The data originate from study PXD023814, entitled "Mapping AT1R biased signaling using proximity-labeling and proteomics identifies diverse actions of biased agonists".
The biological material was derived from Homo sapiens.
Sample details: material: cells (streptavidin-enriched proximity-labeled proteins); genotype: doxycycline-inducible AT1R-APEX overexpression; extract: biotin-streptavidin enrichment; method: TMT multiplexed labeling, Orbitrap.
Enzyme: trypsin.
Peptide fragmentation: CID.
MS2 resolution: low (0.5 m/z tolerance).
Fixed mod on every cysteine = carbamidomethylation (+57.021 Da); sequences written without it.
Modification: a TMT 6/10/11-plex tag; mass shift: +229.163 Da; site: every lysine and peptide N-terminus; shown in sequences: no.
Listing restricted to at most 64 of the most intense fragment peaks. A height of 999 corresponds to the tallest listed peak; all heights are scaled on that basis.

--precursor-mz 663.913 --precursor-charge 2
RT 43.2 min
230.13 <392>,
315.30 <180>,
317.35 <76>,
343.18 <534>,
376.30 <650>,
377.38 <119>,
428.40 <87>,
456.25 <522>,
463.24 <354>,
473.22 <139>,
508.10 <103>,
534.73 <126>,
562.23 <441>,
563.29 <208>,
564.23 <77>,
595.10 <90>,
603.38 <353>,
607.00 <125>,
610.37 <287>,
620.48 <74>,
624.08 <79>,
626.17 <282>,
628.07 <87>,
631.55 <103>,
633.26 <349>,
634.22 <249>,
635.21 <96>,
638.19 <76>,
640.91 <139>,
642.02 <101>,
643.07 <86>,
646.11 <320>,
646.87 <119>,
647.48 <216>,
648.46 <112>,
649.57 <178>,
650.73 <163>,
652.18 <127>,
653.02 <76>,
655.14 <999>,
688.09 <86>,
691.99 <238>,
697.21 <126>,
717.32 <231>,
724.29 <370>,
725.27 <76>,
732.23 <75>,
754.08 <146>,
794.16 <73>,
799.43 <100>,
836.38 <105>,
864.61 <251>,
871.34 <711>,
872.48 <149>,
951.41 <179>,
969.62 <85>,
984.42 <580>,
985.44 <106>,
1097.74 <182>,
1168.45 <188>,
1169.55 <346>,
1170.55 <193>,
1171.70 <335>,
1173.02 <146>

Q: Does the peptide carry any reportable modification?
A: Modifications to report: none.

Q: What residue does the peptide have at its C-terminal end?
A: The residue is lysine (K).

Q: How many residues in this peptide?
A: It has 7 residues.

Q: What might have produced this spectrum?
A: LLFNFSK (confidence 99%)

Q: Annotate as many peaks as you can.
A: 376.30 y1 | 463.24 y2 | 610.37 y3 | 724.29 y4 | 871.34 y5 | 984.42 y6 | 343.18 b1 | 456.25 b2 | 603.38 b3 | 717.32 b4 | 864.61 b5 | 951.41 b6 | 315.30 a1 | 428.40 a2 | 655.14 parent-H2O²⁺ | 377.38 y1 M+1 | 725.27 y4 M+1 | 872.48 y5 M+1 | 985.44 y6 M+1

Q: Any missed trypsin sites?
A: No.

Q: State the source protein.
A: Electrogenic sodium bicarbonate cotransporter 1 (SLC4A4, Q9Y6R1), residues 538 to 544.